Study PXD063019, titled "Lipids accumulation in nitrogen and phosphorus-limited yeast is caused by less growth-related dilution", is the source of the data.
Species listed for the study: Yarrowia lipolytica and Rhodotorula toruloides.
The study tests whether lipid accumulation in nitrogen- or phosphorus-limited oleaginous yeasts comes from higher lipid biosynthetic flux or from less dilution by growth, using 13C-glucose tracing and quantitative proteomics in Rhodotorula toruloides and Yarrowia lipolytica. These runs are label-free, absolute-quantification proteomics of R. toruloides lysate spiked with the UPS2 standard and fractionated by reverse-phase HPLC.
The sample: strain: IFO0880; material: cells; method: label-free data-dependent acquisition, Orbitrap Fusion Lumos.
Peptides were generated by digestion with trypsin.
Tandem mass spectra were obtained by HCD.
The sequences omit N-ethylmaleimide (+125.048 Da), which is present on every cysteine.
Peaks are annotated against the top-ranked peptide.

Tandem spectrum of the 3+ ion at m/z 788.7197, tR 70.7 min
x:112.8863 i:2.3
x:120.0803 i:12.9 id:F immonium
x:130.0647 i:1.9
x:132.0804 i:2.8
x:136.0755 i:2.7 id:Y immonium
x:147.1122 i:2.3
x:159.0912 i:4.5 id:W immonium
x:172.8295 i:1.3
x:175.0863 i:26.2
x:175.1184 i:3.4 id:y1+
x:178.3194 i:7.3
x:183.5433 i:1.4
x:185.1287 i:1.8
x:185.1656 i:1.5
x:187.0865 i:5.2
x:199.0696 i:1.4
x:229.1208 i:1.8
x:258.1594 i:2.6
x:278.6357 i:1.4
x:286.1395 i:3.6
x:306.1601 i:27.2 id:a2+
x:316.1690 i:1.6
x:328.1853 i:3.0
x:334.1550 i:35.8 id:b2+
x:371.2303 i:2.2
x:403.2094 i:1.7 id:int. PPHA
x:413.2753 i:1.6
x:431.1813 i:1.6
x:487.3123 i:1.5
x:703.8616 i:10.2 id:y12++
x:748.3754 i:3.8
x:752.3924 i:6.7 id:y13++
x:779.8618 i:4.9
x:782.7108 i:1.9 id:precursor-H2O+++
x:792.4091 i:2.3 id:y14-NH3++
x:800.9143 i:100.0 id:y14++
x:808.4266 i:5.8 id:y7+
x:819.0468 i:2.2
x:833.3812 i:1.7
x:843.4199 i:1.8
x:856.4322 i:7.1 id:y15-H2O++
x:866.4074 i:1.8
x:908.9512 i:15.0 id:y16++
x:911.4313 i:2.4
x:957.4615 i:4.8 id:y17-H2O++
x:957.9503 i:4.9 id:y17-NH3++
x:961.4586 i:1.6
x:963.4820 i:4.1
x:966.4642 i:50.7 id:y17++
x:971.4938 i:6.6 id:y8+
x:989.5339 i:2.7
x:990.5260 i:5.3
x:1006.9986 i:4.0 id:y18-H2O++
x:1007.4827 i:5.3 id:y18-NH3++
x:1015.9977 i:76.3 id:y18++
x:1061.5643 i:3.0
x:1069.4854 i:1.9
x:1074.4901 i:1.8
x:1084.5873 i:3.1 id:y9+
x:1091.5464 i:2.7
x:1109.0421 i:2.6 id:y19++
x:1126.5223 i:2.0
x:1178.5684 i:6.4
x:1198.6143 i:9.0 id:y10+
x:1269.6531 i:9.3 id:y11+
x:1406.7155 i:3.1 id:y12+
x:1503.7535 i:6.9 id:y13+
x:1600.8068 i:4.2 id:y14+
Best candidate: FWVDSEPPHANLYSYNGVLR [firm]
Monoisotopic mass: 2363.1335 Da; Precursor error: +1.6 ppm; Intensity explained: 77%; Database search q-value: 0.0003